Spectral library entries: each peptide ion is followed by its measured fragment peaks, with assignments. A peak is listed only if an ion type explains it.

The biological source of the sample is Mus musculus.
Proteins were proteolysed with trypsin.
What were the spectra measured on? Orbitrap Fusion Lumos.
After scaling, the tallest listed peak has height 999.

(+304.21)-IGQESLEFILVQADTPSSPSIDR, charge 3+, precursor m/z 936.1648
120.080 (354) imm(F)
167.081 (69) internal-PS-H2O
175.118 (255) y1
185.091 (47) internal-PS
201.123 (61) internal-SL
217.081 (40) internal-ES
228.134 (55) internal-VQ
243.133 (77) internal-LE
290.145 (45) y2
305.214 (147) intact tag
330.165 (39) internal-ESL
390.302 (51) a1
413.200 (39) internal-PSID
418.298 (265) b1
475.319 (65) b2
570.287 (70) y5-NH3
587.313 (123) y5
603.378 (173) b3
732.419 (237) b4
761.377 (42) y7
801.440 (656) b5-H2O
819.451 (590) b5
858.430 (414) y8
914.525 (330) b6-H2O
932.534 (228) b6
941.465 (39) y9-H2O
959.479 (391) y9
1043.566 (59) b7-H2O
1056.486 (61) y10-H2O
1061.577 (999) b7
1074.503 (243) y10
1145.540 (230) y11
1180.651 (55) a8
1208.644 (425) b8
1255.589 (55) y12-H2O
1256.577 (95) y12-NH3
1273.600 (182) y12
1321.728 (93) b9
1372.665 (115) y13
1485.750 (47) y14
Match confidence: 99%

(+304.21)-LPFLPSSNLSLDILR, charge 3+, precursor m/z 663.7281
120.080 (167) imm(F)
157.097 (73) internal-PS-CO
167.081 (48) internal-PS-H2O
175.118 (135) y1
183.148 (41) internal-LP-CO
185.092 (76) internal-PS
201.123 (54) internal-LS
211.143 (36) internal-LP
229.118 (39) internal-LD
305.214 (267) intact tag
316.150 (36) internal-SLD
386.166 (45) internal-PSSN
390.303 (146) a1
401.286 (186) y3
418.298 (999) b1
499.250 (40) internal-PSSNL
515.350 (62) b2
516.312 (67) y4
607.839 (35) y11^2+
629.396 (94) y5
634.424 (168) a3
716.428 (405) y6
747.507 (83) a4
775.502 (301) b4
829.512 (142) y7
943.554 (118) y8
1030.585 (230) y9
1100.593 (36) y10-NH3
1117.618 (289) y10
1196.658 (51) y11-H2O
1197.648 (59) y11-NH3
1214.669 (475) y11
Match confidence: 99%